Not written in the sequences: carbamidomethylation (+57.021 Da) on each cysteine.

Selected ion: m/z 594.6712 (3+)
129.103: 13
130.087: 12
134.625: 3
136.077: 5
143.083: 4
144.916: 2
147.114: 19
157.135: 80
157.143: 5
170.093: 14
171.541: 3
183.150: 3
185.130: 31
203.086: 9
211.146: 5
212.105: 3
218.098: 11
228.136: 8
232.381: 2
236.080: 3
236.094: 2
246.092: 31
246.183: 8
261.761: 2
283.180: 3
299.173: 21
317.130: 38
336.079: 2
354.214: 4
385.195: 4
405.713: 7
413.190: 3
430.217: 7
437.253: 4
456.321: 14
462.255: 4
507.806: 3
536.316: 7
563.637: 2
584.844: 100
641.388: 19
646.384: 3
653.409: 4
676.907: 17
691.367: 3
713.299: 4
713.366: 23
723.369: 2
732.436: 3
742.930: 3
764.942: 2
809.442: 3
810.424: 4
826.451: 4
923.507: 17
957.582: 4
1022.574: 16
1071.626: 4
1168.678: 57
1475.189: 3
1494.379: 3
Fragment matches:
147.114 y1
246.183 y2
456.321 y4
732.436 y6
957.582 y8
507.806 y9 2+
1071.626 y10
536.316 y10 2+
1168.678 y11
584.844 y11 2+
641.388 y12 2+
676.907 y13 2+
185.130 b2
299.173 b3
430.217 b4
129.103 y1-H2O
130.087 y1-NH3
413.190 b4-NH3
157.135 a2
183.150 internal-IP-CO
203.086 internal-MA
211.146 internal-IP
212.105 internal-PGG
218.098 internal-NM-CO
228.136 internal-LN
246.092 internal-NM
283.180 internal-GPK
317.130 internal-NMA
437.253 internal-PGGPK
What it could be:
- ALNMAIPGGPKFEPLVK (confidence 99%)
Molecular formula: C83H136N20O21S
Error: +0.5 ppm
Backbone bonds with an ion: 12 of 16
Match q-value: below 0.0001
Species: Trichoplusia ni

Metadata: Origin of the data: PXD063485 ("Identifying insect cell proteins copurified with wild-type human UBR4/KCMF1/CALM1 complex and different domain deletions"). The specimen is from Trichoplusia ni. Experimental condition: strain: High Five cells; material: purified recombinant human UBR4/KCMF1/CALM1 complex with copurified insect proteins; extract: HisTrap affinity and size-exclusion purification. The proteins underwent trypsin digestion. Measured on Orbitrap Exploris 480 (HCD).